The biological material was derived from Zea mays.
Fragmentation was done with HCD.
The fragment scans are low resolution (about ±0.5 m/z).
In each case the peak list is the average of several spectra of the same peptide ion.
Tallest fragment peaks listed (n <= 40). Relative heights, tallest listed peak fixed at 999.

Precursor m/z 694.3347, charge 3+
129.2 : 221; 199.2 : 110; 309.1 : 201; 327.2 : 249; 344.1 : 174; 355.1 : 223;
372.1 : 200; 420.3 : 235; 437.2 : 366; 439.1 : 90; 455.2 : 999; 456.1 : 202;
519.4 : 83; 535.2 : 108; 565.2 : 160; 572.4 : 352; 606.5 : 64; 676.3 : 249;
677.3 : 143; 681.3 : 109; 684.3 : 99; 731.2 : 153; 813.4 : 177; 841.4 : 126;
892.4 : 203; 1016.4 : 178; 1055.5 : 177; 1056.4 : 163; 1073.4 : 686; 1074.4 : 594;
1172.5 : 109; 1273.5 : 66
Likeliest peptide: PTQQPGAQTVGGTQENDQPK (confidence 90%)
Theoretical neutral mass: 2079.9821 Da; Share of listed intensity explained: 69%; Order taken from the database: P1-T2, P5-Q8, G12-Q14, E15-D17, Q18-K20
Fragment matches: {"199.2": "b2", "309.1": "b3-H2O", "327.2": "b3", "355.1": "y3-NH3", "372.1": "y3", "437.2": "b4-H2O", "455.2": "b4", "456.1": "b4 M+1", "535.2": "b5-NH3", "676.3": "b14^2+", "841.4": "y7-NH3", "892.4": "b9-NH3", "1016.4": "y9", "1055.5": "y10-H2O", "1073.4": "y10", "1074.4": "y10 M+1", "1172.5": "y11", "1273.5": "y12"}